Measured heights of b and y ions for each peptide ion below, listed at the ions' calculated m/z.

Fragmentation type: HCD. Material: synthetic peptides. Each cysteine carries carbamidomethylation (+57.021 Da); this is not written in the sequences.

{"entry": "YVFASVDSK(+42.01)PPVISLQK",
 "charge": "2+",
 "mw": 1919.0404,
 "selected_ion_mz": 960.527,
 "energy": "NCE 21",
 "productMz": [147.113, 263.139, 275.171, 388.255, 410.207, 475.287, 481.245, 568.277, 588.372, 667.345, 782.372, 784.493, 829.462, 869.404, 881.545, 1039.510, 1051.651, 1138.683, 1253.710, 1352.778, 1439.810, 1445.767, 1510.848],
 "I": [2, 5, 2, 2, 6, 19, 5, 5, 8, 6, 10, 4, 15, 2, 100, 26, 9, 11, 31, 8, 13, 5, 2],
 "annotation": ["y1", "b2", "y2", "y3", "b3", "y4", "b4", "b5", "y5", "b6", "b7", "y7", "y15 2+", "b8", "y8", "b9", "y9", "y10", "y11", "y12", "y13", "b13", "y14"]}

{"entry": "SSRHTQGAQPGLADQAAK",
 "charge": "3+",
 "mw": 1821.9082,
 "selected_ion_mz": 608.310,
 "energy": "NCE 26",
 "productMz": [147.113, 349.172, 377.683, 413.202, 417.246, 435.738, 468.231, 477.231, 525.757, 532.273, 554.268, 569.279, 603.310, 610.810, 646.329, 697.338, 716.394, 773.415, 825.396, 870.468, 953.455, 1126.585],
 "I": [3, 6, 6, 20, 5, 49, 8, 100, 3, 3, 6, 2, 20, 6, 2, 3, 5, 8, 14, 69, 25, 3],
 "annotation": ["y1", "b6 2+", "b7 2+", "b8 2+", "y4", "y9 2+", "b4", "b9 2+", "b10 2+", "y5", "b11 2+", "b5", "y6", "b12 2+", "b13 2+", "b6", "y7", "y8", "b8", "y9", "b9", "y12"]}

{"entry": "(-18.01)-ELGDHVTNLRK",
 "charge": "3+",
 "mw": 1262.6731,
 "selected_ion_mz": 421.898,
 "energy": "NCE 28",
 "productMz": [147.113, 208.653, 225.123, 265.674, 303.214, 316.198, 365.732, 367.677, 416.298, 434.262, 491.775, 520.286, 530.341, 534.231, 559.291, 576.828, 631.389, 633.299, 730.457, 734.347, 848.390],
 "I": [3, 2, 17, 2, 5, 6, 5, 3, 11, 35, 9, 100, 17, 9, 4, 3, 24, 5, 10, 2, 1],
 "annotation": ["y1", "y3 2+", "b2", "y4 2+", "y2", "y5 2+", "y6 2+", "b7 2+", "y3", "y7 2+", "y8 2+", "y9 2+", "y4", "b5", "b10 2+", "y10 2+", "y5", "b6", "y6", "b7", "b8"]}

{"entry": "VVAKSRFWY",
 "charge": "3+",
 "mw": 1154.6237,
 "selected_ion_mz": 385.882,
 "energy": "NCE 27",
 "productMz": [182.081, 199.144, 321.208, 368.160, 394.742, 443.732, 479.251, 487.782, 528.785, 671.330, 758.362, 788.478, 886.457, 957.494],
 "I": [50, 12, 3, 3, 2, 42, 100, 3, 97, 5, 70, 1, 25, 13],
 "annotation": ["y1", "b2", "b6 2+", "y2", "b7 2+", "y6 2+", "y7 2+", "b8 2+", "y8 2+", "y4", "y5", "b7", "y6", "y7"]}

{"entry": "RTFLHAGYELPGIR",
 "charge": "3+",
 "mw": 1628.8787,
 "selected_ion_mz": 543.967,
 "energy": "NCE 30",
 "productMz": [175.119, 221.642, 328.187, 345.224, 363.706, 392.217, 405.224, 442.277, 473.748, 488.267, 518.309, 538.270, 555.361, 556.796, 594.812, 655.367, 671.849, 684.404, 726.405, 783.426, 847.467, 904.489, 975.526, 1075.532, 1112.585, 1188.616],
 "I": [14, 8, 100, 4, 33, 47, 6, 69, 16, 1, 92, 75, 35, 8, 20, 31, 4, 38, 4, 6, 21, 69, 44, 7, 1, 2],
 "annotation": ["y1", "y4 2+", "b5 2+", "y3", "b6 2+", "b7 2+", "b3", "y4", "b8 2+", "y9 2+", "b4", "b9 2+", "y5", "y10 2+", "b10 2+", "b5", "b12 2+", "y6", "b6", "b7", "y7", "y8", "y9", "b9", "y10", "b10"]}

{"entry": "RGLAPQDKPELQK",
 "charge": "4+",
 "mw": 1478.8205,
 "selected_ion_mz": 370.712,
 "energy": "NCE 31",
 "productMz": [147.113, 214.130, 275.171, 307.679, 327.214, 361.533, 371.727, 388.255, 398.251, 429.240, 493.269, 517.298, 541.796, 614.351, 742.446, 857.473, 985.531],
 "I": [11, 16, 5, 4, 100, 18, 2, 8, 61, 3, 2, 3, 9, 25, 5, 6, 1],
 "annotation": ["y1", "b2", "y2", "y5 2+", "b3", "y9 3+", "y6 2+", "y3", "b4", "y7 2+", "y8 2+", "y4", "y9 2+", "y5", "y6", "y7", "y8"]}

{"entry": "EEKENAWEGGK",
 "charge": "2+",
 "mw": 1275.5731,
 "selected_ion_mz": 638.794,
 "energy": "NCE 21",
 "productMz": [261.156, 390.198, 509.751, 574.273, 576.278, 647.315, 761.358, 890.400, 1016.432, 1018.495],
 "I": [50, 17, 100, 100, 33, 17, 50, 67, 17, 33],
 "annotation": ["y3", "y4", "y9 2+", "y10 2+", "y5", "y6", "y7", "y8", "b8", "y9"]}

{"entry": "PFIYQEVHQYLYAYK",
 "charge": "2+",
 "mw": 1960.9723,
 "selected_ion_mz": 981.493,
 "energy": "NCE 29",
 "productMz": [147.113, 245.128, 310.176, 358.213, 381.213, 521.276, 544.277, 653.317, 709.859, 778.377, 791.390, 802.891, 826.909, 859.433, 932.967, 948.483, 1085.542, 1305.626, 1313.652],
 "I": [11, 100, 45, 70, 22, 12, 61, 40, 39, 12, 22, 39, 44, 74, 16, 18, 55, 19, 21],
 "annotation": ["y1", "b2", "y2", "b3", "y3", "b4", "y4", "b10 2+", "b11 2+", "b6", "b12 2+", "y12 2+", "b13 2+", "y13 2+", "y14 2+", "y7", "y8", "b10", "y10"]}

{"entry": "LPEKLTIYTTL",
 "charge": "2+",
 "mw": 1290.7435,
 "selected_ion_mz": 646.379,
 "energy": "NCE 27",
 "productMz": [132.102, 211.144, 233.150, 334.197, 340.187, 398.252, 468.282, 479.784, 497.261, 530.308, 580.832, 581.366, 589.837, 610.345, 682.413, 795.497, 952.571, 958.561, 1059.609, 1081.614, 1160.656, 1178.667],
 "I": [13, 6, 100, 22, 4, 2, 9, 2, 14, 14, 22, 12, 59, 4, 19, 28, 4, 51, 59, 9, 13, 13],
 "annotation": ["y1", "b2", "y2", "y3", "b3", "b7 2+", "b4", "b8 2+", "y4", "b9 2+", "b10 2+", "b5", "y10 2+", "y5", "b6", "b7", "y8", "b8", "b9", "y9", "b10", "y10"]}